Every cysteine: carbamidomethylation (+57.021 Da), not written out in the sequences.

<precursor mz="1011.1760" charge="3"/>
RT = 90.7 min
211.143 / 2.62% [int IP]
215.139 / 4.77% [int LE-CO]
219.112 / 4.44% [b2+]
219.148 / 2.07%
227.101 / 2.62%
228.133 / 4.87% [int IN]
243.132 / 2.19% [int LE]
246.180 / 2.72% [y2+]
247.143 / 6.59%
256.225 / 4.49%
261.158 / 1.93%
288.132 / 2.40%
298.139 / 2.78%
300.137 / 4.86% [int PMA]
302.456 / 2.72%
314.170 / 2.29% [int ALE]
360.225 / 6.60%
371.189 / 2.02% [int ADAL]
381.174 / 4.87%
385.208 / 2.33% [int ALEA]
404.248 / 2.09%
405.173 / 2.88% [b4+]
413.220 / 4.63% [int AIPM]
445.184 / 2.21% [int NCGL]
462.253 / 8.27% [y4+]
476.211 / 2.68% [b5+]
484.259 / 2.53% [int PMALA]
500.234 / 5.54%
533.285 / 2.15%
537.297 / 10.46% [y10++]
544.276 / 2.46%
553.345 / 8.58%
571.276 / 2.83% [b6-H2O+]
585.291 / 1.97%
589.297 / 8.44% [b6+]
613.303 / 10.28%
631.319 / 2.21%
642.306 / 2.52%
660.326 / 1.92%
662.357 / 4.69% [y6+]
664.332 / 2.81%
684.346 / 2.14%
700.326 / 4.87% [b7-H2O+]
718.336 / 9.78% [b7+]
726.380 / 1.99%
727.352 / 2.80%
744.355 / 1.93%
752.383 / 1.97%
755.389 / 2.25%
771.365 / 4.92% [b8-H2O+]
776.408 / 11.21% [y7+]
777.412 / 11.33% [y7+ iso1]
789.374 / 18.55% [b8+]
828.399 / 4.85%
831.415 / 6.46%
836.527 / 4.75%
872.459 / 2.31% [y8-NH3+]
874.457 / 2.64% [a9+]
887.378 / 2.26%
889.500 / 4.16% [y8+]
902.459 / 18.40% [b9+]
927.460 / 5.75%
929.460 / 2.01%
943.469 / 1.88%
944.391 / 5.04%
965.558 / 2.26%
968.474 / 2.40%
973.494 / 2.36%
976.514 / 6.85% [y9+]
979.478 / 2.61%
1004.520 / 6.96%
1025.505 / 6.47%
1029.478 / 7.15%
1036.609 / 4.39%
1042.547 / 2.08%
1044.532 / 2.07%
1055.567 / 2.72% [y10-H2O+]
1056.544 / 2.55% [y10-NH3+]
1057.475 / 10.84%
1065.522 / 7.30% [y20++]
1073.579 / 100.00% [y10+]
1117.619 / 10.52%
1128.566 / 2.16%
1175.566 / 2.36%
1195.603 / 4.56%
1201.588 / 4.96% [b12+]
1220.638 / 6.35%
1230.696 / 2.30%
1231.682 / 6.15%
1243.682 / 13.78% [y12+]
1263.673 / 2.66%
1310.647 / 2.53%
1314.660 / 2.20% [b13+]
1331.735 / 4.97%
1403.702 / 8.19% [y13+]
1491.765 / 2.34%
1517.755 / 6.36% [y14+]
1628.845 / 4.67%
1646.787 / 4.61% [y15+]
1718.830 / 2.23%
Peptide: AFADALEAIPMALAENCGLPSINSLSEVK
Assignment confidence: secure
Not ruled out: none
Modified residues: only the fixed ones | Molecular formula: C132H215N33O44S2 | Calculated mass: 3030.5042 Da | Precursor error: +0.6 ppm | Share of listed intensity explained: 59% | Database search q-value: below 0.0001 | Protein match: T-complex protein 1 subunit epsilon (100115898, A0A7M7G6V9) | Location: 451-479 | Protein's organism: Nasonia vitripennis | Observed mass: 3030.506 Da | Order not fixed by the main ion series: A1-F2, A3-D4, P10-A12, G18-L19, S24-L25, S26-E27, V28-K29

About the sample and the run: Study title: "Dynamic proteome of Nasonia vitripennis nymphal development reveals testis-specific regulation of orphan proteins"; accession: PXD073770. Species of origin: Nasonia vitripennis. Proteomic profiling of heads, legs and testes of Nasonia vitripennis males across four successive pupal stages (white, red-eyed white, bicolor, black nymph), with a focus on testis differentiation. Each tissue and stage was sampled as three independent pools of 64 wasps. The sample was digested using trypsin. Run on Q Exactive HF.